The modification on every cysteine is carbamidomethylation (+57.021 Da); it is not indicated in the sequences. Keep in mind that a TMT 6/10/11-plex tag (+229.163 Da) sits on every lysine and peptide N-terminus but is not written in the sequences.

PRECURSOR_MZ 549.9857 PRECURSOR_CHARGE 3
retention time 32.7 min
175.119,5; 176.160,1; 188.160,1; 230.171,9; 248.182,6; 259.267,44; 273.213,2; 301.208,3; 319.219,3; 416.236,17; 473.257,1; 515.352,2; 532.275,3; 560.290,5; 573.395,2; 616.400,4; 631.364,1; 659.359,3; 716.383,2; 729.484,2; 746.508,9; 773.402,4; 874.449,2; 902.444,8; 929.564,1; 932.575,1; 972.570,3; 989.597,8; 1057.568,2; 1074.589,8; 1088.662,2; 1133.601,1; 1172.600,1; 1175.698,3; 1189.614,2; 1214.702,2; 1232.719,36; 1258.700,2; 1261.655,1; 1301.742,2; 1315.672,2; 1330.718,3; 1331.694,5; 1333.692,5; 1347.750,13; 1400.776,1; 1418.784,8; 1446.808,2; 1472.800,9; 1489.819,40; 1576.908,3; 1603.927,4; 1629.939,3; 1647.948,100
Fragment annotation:
175.119: y_1
746.508: y_4
932.575: y_6
989.597: y_7
1088.662: y_8
1175.698: y_9
1232.719: y_10
1347.750: y_11
301.208: b_1
416.236: b_2
473.257: b_3
560.290: b_4
659.359: b_5
716.383: b_6
773.402: b_7
902.444: b_8
515.352: y_2-NH3
616.400: y_3-NH3
729.484: y_4-NH3
972.570: y_7-NH3
1214.702: y_10-H2O
1330.718: y_11-NH3
273.213: a_1
631.364: a_5
874.449: a_8
1647.948: precursor
230.171: whole tag
ID: AN(deam)GSVGGEITKR
ID confidence: near certain
Other candidates: n/a
Modifications: deamidation on N2
Theoretical neutral mass: 1646.9357 Da
Backbone bonds with an ion: 9 of 11
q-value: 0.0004
Order taken from the database: I9-K11

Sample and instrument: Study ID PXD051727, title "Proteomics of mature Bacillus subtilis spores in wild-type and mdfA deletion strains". The sample derives from Bacillus subtilis PY79. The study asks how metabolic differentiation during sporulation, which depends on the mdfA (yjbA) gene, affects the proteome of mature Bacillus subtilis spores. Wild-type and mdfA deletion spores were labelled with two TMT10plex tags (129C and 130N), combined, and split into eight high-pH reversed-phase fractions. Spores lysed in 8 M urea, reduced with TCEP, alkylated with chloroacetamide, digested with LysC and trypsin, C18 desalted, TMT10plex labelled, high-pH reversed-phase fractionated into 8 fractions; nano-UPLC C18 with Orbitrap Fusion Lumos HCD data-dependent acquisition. Conditions of this sample: strain: PY79; material: mature spores; extract: high pH reversed-phase peptide fraction; fraction: 7. Protease used: trypsin.